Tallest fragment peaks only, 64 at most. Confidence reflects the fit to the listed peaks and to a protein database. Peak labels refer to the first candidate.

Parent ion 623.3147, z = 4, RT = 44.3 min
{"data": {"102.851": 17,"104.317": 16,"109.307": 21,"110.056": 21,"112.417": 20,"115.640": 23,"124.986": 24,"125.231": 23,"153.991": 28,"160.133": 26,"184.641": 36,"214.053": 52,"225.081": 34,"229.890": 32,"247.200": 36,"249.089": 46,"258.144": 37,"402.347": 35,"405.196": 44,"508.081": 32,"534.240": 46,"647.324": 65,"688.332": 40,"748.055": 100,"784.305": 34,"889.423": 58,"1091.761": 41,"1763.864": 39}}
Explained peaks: y3 +EEK = 405.196, y4 +E = 534.240, y5 +L = 647.324, y7 +NQ = 889.423, y19^3 = 748.055, b2 +TM[Oxidation] = 249.089, b12^2 = 688.332, y2-H2O = 258.144
Plausible peptides:
  TM[Oxidation]VEAADREKVELLNQLEEEK: 90%
Modifications: oxidation on M2; Formula: C104H176N28O40S; Theoretical neutral mass: 2489.2319 Da; Matched intensity: 42%; Cleavages seen: 6 of 20; Protein match: CAP-Gly domain-containing linker protein 1 (CLIP1, P30622); Order not shown by the fragments: T1-M2, V3-E12, N15-Q16, E19-K21

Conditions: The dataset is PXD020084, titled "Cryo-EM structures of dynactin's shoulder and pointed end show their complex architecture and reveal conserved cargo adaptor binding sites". Origin (species): Homo sapiens. Structural study of the dynactin complex combining cryo-EM with crosslinking mass spectrometry to build models of the shoulder and pointed end. Purified dynactin was crosslinked with BS3, digested, and crosslinked peptides were enriched by strong cation exchange and size exclusion chromatography fractionation before LC-MS/MS; crosslinks support subunit assignment. Sample conditions: run type: fraction series; material: purified dynactin complex from brain; treatment: BS3 crosslinking; dose: 1.5 mM BS3; time: 2 hours crosslinking at 4 °C; extract: strong cation exchange crosslink enrichment; fraction: SCX fractions 20-21. Digestion enzyme: trypsin. MS used: Orbitrap Fusion Lumos.